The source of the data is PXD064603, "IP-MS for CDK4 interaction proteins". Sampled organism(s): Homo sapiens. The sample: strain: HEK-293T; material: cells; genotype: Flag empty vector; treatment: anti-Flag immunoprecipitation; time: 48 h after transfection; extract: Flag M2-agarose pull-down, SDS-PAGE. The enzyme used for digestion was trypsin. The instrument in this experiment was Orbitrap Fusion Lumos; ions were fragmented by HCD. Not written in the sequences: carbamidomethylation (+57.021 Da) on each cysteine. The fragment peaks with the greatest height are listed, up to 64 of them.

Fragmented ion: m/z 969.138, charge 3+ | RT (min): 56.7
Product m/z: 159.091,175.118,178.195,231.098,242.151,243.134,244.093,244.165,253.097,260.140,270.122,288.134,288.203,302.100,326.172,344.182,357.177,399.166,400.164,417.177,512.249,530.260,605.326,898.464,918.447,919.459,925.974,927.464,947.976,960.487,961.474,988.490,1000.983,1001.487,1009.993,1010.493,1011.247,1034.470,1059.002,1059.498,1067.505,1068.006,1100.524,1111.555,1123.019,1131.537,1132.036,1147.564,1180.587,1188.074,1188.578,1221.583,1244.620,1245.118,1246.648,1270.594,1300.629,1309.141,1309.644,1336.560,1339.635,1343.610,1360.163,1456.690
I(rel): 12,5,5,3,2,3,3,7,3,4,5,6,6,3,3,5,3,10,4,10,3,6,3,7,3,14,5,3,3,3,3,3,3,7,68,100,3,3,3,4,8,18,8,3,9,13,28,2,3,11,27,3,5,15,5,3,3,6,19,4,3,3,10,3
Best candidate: WTELLQDPSTATREEIDWTTNELR at M+1 (favoured, 80%) / WTELLQ[Deamidated]DPSTATREEIDWTTNELR (outside chance, 5%)
Species: Homo sapiens; Measured neutral mass: 2904.392 Da (M+1 peak)
Peak identities for the first candidate:
- 1010.493: y17^2 iso1
- 1009.993: y17^2
- 1132.036: y19^2 iso1
- 1188.578: y20^2 iso1
- 1309.644: y22^2 iso1
- 1068.006: y18^2 iso1
- 1245.118: y21^2 iso1
- 919.459: y7
- 1131.537: y19^2
- 159.091: W immonium
- 1188.074: y20^2
- 399.166: b3-H2O
- 417.177: b3
- 1123.019: y19-NH3^2
- 1067.505: y18^2
- 1001.487: y17-NH3^2
- 530.260: b4
- 288.134: b2
- 1309.141: y22^2
- 288.203: y2
- 175.118: y1
- 1244.620: y21^2
- 270.122: b2-H2O
- 344.182: internal TEL
- 260.140: a2
- 1059.498: y18-NH3^2 iso1
- 326.172: internal TEL-H2O
- 231.098: internal TE
- 243.134: internal EL
- 357.177: internal LQD
- 244.093: internal QD
- 1300.629: y22-NH3^2
- 1000.983: y17-H2O^2
- 1059.002: y18-NH3^2
- 512.249: b4-H2O
- 961.474: y16^2
- 242.151: internal LQ
- 1147.564: y9